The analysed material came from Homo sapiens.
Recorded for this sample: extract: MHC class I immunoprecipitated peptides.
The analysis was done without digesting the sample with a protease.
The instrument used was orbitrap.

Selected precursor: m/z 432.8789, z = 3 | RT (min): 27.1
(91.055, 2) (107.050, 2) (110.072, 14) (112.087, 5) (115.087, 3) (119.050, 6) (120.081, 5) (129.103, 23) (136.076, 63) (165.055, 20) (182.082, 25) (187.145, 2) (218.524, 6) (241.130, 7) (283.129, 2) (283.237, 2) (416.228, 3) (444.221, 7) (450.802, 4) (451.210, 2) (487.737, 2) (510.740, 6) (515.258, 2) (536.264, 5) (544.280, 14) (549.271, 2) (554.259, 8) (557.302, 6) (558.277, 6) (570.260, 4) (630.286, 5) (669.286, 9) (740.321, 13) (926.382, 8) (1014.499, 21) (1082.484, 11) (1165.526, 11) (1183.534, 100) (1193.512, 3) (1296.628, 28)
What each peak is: 182.08 y1, 283.13 y2, 554.26 y4, 669.29 y5, 740.32 y6, 926.38 y8, 1082.48 y9, 1183.53 y10, 557.30 b5, 1014.50 b9, 558.28 b10++, 1165.53 y10-H2O, 549.27 b10-H2O++, 187.15 a2, 444.22 TRGE internal, 112.09 immonium R-NH3, 136.08 immonium Y
Candidate: LTRGEADRDTY (prob. 99%)
Precursor error: +3.3 ppm; Intensity explained: 64%; Backbone bonds with an ion: 8 of 10; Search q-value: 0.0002; From protein: Small ribosomal subunit protein eS10 (RPS10, P46783); Residues: 117-127; Species: Homo sapiens; Residues whose order the peaks leave open: G4-E5, R8-D9